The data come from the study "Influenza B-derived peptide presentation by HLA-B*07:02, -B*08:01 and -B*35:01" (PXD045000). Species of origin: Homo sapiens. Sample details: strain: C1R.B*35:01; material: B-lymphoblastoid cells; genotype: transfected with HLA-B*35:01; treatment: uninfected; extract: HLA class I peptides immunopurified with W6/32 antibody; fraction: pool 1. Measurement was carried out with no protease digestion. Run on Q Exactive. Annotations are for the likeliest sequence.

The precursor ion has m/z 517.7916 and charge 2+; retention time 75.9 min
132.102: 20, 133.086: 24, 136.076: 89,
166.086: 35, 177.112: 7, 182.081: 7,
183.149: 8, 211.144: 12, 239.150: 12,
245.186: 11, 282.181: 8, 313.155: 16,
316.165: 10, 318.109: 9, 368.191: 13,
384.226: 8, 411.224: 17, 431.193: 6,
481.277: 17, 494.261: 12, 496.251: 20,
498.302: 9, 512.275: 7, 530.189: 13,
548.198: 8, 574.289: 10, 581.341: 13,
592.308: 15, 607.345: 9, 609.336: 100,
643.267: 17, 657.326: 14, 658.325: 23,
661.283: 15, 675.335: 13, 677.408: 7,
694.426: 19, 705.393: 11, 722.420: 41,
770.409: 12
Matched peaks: 166.086: y1 | 313.155: y2 | 211.144: b2 | 481.277: b5 | 609.336: b6 | 722.420: b7 | 592.308: b6-NH3 | 705.393: b7-NH3 | 183.149: a2 | 581.341: a6 | 694.426: a7 | 368.191: internal PNGV | 496.251: internal PNGVQ
Call: IPNGVQIFF
Est. probability: 99%
Chemical formula: C51H75N11O12; Calculated mass: 1033.5597 Da; Matched intensity: 45%; Bonds covered: 5 of 8; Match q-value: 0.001; Protein's organism: Homo sapiens; Residues the ladder does not order: I1-P2, N3-V5